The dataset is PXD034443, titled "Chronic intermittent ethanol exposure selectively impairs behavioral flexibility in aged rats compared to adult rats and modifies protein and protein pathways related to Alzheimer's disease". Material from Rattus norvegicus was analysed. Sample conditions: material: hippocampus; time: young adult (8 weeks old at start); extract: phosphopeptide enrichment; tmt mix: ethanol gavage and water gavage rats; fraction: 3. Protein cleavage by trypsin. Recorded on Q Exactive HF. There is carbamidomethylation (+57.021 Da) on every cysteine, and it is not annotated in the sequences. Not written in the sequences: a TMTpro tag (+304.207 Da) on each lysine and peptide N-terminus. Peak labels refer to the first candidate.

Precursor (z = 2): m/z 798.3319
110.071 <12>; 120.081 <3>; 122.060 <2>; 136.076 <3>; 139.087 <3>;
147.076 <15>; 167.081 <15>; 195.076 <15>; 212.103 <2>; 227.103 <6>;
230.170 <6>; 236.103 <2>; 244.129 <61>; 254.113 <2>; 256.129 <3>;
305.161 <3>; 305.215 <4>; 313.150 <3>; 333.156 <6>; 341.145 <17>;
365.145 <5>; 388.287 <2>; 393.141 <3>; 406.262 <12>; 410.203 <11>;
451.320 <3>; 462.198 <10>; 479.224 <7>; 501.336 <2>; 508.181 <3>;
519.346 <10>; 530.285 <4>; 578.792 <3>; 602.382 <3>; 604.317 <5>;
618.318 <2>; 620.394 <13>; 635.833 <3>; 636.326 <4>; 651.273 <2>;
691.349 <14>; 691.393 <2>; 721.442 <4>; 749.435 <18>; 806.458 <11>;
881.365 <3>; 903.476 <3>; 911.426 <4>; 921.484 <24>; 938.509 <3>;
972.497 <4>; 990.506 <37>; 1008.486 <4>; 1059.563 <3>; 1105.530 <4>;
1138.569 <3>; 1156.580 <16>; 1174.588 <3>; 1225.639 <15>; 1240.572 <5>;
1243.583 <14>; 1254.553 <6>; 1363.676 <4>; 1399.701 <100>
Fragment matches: 147.076 (y1) | 244.129 (y2) | 508.181 (y4) | 406.262 (b1) | 519.346 (b2) | 620.394 (b3) | 749.435 (b4) | 806.458 (b5) | 921.484 (b6) | 227.103 (y2-NH3) | 313.150 (y3-H3PO4) | 410.203 (y4-H3PO4) | 501.336 (b2-H2O) | 602.382 (b3-H2O) | 903.476 (b6-H2O) | 990.506 (b7-H3PO4) | 1254.553 (b9-H3PO4) | 721.442 (a4) | 305.215 (intact tag)
Possible peptides:
  TLTEGDS(ph)PS(ph)PQ [0.99]
PTMs: phosphorylation on S7 and phosphorylation on S9
Formula: C54[13C]7H101N13[15N]2O30P2
Theoretical neutral mass: 1594.6490 Da
Bonds covered: 9 of 10
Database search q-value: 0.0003
Measured neutral mass: 1594.649 Da
Order not shown by the fragments: P8-S9